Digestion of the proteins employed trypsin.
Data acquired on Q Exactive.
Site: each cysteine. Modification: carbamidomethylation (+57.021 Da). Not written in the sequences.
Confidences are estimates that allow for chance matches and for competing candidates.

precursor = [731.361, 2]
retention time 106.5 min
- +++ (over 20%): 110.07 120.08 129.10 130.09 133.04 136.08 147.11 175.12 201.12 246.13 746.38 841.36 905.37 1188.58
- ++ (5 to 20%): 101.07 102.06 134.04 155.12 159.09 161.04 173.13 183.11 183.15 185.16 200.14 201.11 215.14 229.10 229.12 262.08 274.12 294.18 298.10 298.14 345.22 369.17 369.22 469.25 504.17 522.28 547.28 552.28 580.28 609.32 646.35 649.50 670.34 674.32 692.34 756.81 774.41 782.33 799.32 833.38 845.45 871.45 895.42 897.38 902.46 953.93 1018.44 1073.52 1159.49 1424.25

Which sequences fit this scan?
1. CIDDLVHSDLFK (confidence 0.90)

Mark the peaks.
110.07 is Imm-H, 120.08 is Imm-F, 129.10 is y1-H2O, 130.09 is y1-NH3, 133.04 is a1, 147.11 is y1, 201.12 is ID-CO internal, 229.12 is ID internal, 246.13 is a2, 274.12 is b2, 294.18 is y2, 504.17 is b4, 522.28 is y4, 609.32 is y5, 746.38 is y6, 845.45 is y7, 1188.58 is y10

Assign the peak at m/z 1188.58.
Peak m/z 1188.58 -> y10: the last 10 residues (DDLVHSDLFK), charge 1+.

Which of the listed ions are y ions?
y1, y2, y4, y5, y6, y7 and y10.